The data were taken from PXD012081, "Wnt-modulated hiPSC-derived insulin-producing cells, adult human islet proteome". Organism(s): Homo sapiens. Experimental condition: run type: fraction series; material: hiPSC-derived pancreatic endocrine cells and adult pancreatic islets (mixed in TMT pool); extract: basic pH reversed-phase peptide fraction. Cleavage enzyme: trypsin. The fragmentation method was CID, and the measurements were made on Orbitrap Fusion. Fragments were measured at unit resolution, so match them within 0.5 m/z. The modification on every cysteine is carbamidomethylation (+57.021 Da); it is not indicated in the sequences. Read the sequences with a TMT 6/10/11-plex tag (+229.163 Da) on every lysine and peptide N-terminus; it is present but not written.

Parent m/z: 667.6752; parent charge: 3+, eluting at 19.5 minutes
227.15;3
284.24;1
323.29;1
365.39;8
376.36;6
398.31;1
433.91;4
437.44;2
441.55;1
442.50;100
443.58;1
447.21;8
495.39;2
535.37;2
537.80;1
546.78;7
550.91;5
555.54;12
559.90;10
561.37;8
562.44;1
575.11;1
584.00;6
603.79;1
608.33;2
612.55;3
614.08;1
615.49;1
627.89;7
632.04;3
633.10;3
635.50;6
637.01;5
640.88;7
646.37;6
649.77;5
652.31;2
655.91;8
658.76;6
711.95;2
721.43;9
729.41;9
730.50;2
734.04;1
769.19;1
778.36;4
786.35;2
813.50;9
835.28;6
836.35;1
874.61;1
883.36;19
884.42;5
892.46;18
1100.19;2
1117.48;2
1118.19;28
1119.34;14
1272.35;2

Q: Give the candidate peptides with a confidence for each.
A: {"SAM[+15.9949]GEGGGPEPGPANAK": 0.99}

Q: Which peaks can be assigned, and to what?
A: 365.39: y_5²⁺; 376.36: y_1; 442.50: y_7²⁺; 447.21: y_2; 550.91: b_10-H2O²⁺; 555.54: y_9²⁺; 559.90: b_10²⁺; 561.37: y_3; 562.44: y_3 iso1; 584.00: y_10²⁺; 612.55: y_11²⁺; 627.89: b_12-H2O²⁺; 637.01: b_12²⁺; 640.88: y_12²⁺; 711.95: b_14-H2O²⁺; 721.43: b_5; 729.41: y_5; 730.50: y_5 iso1; 778.36: b_6; 786.35: y_6; 813.50: b_16²⁺; 835.28: b_7; 836.35: b_7 iso1; 883.36: y_7; 884.42: y_7 iso1; 892.46: b_8; 1118.19: b_10; 1119.34: b_10 iso1